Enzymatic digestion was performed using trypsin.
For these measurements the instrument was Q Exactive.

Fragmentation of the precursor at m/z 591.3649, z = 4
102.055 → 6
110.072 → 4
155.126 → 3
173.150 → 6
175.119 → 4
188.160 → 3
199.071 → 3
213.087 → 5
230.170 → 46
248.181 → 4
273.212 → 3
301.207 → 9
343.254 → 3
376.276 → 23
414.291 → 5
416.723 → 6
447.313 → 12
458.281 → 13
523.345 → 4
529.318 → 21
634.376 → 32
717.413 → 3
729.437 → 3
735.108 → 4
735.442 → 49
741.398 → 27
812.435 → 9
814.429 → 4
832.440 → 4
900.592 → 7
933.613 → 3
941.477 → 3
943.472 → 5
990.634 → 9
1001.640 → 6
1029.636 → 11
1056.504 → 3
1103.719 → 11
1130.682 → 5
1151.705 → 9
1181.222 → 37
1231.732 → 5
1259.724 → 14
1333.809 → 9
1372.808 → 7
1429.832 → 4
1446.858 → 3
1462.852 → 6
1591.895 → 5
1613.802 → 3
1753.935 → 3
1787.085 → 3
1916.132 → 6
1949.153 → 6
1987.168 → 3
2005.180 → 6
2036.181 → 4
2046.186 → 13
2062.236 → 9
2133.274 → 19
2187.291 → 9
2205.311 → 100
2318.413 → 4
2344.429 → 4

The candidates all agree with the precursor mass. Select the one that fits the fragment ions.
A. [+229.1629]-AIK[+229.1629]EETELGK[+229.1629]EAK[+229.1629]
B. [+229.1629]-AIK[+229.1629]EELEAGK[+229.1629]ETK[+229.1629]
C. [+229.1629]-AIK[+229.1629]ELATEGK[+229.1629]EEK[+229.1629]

Final answer: A, [+229.1629]-AIK[+229.1629]EETELGK[+229.1629]EAK[+229.1629]. Matched fragment ions of the b and y series: 21 for A, 11 for B and 9 for C.

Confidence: confident, 99%
Peak assignments: 376.276 -> y1 | 447.313 -> y2 | 933.613 -> y4 | 990.634 -> y5 | 1103.719 -> y6 | 1333.809 -> y8 | 1462.852 -> y9 | 1591.895 -> y10 | 1949.153 -> y11 | 2062.236 -> y12 | 301.207 -> b1 | 414.291 -> b2 | 900.592 -> b4 | 1029.636 -> b5 | 1130.682 -> b6 | 1259.724 -> b7 | 1372.808 -> b8 | 1429.832 -> b9 | 1787.085 -> b10 | 1916.132 -> b11 | 1987.168 -> b12 | 273.212 -> a1 | 1001.640 -> a5 | 1231.732 -> a7 | 729.437 -> IK[+229.1629]EE internal | 102.055 -> immonium E | 230.170 -> tag ion